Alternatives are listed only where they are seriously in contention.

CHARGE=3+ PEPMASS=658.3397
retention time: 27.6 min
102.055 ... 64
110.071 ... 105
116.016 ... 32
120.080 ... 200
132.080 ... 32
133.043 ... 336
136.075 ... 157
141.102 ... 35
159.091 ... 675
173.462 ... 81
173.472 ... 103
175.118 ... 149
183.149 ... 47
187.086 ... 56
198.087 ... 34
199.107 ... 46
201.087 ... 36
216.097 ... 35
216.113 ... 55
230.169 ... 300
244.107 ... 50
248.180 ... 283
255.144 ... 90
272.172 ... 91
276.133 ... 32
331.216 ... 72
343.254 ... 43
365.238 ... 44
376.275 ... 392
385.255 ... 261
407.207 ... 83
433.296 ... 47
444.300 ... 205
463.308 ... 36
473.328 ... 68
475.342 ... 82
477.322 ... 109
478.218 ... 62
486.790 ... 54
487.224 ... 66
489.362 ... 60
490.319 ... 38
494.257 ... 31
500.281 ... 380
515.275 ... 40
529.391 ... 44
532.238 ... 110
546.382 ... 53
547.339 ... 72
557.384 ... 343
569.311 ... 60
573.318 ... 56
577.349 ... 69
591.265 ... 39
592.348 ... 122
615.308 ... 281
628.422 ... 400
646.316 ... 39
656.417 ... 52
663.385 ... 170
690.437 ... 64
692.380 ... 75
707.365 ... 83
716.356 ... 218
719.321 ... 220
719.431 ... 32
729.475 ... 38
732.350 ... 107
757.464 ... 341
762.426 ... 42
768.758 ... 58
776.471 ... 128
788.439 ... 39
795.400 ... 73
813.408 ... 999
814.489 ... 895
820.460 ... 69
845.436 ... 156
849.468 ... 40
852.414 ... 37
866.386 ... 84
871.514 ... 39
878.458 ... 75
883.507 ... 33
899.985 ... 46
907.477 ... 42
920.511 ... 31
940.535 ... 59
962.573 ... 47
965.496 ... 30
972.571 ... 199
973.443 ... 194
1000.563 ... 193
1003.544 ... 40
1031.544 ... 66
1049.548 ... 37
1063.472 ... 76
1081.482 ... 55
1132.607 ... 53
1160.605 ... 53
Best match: [TMT6plex]-TLIAEGWC[Carbamidomethyl]PTN[Deamidated]DLPR
Confidence in the match: 0.99
Modifications: a TMT 6/10/11-plex tag on the N-terminus, carbamidomethylation on C8 and deamidation on N11
Mass error: +2.3 ppm
Matched intensity: 59%
Cleavages seen: 14 of 14
Protein: V-type proton ATPase subunit a (CTHT_0006730, G0RYH7)
Precursor neutral mass: 1971.997 Da
Annotated peaks: 813.408 (y7); 814.489 (b6); 159.091 (W immonium); 628.422 (b4); 500.281 (y4); 557.384 (b3); 757.464 (b5); 133.043 (C(cam) immonium); 230.169 (whole tag); 615.308 (y5); 385.255 (y3); 716.356 (y6); 444.300 (b2); 972.571 (a7); 973.443 (y8); 1000.563 (b7); 175.118 (y1); 272.172 (y2); 255.144 (y2-NH3); 407.207 (y7²⁺); 795.400 (y7-H2O); 331.216 (b1); 487.224 (y8²⁺); 102.055 (E immonium); 478.218 (y8-H2O²⁺); 216.113 (internal-GW-CO); 1132.607 (a8); 1160.605 (b8); 244.107 (internal-GW); 199.107 (internal-PT); 529.391 (a3); 201.087 (internal-AE)

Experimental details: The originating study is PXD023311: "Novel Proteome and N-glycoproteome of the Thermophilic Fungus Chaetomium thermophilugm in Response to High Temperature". Source organism: Thermochaetoides thermophila. Recorded for this sample: strain: CGMCC 3.17990; material: mycelium; medium: CCM medium; time: 3 days growth; temperature: 30, 50 and 55 °C mixed in one TMT set; fraction: 14. Enzyme used for proteolysis: trypsin. Tandem mass spectra were obtained on Q Exactive Plus by means of HCD fragmentation.